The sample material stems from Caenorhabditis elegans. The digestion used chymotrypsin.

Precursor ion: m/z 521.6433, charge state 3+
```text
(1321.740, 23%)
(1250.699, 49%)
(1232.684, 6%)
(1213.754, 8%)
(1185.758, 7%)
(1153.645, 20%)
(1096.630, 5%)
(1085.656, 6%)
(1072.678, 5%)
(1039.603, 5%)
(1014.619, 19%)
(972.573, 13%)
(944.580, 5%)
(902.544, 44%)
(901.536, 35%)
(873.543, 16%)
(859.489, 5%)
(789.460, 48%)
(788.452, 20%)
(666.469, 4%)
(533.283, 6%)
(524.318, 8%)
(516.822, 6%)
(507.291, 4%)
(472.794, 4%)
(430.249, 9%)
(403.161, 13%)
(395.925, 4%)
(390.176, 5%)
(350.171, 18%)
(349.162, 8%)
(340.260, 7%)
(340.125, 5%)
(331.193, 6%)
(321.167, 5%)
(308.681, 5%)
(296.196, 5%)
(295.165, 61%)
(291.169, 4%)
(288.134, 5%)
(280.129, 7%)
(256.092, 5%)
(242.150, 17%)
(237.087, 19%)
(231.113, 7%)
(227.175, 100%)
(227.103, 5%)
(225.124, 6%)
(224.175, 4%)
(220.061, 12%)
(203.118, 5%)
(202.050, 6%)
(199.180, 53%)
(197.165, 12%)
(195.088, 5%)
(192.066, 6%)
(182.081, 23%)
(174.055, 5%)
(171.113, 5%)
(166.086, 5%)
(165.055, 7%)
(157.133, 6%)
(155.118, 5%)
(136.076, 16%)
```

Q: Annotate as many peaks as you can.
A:
  237.087 y1 +W[+31.9898]
  350.171 y2 +I
  789.460 y6
  902.544 y7 +L
  1039.603 y8 +H
  1096.630 y9 +G
  1153.645 y10 +G
  1250.699 y11 +P
  1321.740 y12 +A
  524.318 b6
  331.193 b7(2+) +H
  1213.754 b12
  224.175 b2-H2O
  296.196 b3-NH3
  507.291 b6-NH3
  1185.758 a12
  340.260 int. LII
  349.162 int. PGGH

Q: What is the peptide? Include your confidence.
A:
1. KLAPGGHLGRLIIW[+31.9898] (prob. 90%)

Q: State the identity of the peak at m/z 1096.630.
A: That's y9 at m/z 1096.630, in other words the last 9 residues (GHLGRLIIW), charge 1+.

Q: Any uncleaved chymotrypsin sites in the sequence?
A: 3, on the C-terminal side of L2, L8 and L11.

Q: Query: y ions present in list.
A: y1, y2, y6, y7, y8, y9, y10, y11 and y12.

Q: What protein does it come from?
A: Large ribosomal subunit protein uL4 (rpl-4, O02056), residues 238 to 251.